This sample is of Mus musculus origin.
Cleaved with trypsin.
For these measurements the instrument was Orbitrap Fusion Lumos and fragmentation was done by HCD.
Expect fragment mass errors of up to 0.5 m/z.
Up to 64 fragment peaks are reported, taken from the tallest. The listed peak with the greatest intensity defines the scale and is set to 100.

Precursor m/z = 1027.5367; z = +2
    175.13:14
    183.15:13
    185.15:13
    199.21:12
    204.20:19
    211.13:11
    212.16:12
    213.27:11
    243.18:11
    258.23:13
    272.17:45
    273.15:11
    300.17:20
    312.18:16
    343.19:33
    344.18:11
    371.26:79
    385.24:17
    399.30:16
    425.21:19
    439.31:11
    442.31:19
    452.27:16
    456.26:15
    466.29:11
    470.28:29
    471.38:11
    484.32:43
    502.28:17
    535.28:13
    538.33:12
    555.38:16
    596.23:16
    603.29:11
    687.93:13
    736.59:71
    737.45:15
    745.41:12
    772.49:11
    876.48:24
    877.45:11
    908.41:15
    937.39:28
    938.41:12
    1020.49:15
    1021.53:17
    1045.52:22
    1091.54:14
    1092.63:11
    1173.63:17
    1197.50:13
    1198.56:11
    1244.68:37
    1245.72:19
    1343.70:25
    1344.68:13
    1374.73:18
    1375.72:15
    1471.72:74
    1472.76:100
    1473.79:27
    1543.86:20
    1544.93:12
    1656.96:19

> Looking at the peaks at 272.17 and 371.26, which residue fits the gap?
Observed difference: 99.09. Matching residue: valine (V). Residue mass: 99.07.

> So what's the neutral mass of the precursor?
The calculation (m/z − 1.00728) × 2 returns 2053.059 Da.

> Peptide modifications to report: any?
No reportable modification.

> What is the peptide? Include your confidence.
VGDVVLPPWAGSPEDFIQK (high, 99%)

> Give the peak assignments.
  258.23 y(2)-NH3+
  272.17 b(3)+
  343.19 a(4)+
  371.26 b(4)+
  442.31 a(5)+
  452.27 b(5)-H2O+
  470.28 b(5)+
  471.38 b(5)+ iso1
  535.28 y(4)+
  555.38 a(6)+
  687.93 y(12)++
  736.59 y(13)++
  876.48 y(7)+
  877.45 y(7)+ iso1
  1020.49 y(9)+
  1091.54 y(10)+
  1092.63 y(10)+ iso1
  1374.73 y(12)+
  1375.72 y(12)+ iso1
  1471.72 y(13)+

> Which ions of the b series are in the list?
b3, b4 and b5.

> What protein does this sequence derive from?
Neurobeachin-like protein 2 (Nbeal2, Q6ZQA0), residues 2232 to 2250.

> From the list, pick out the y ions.
y4, y7, y9, y10, y12 and y13.

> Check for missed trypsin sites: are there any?
No missed sites.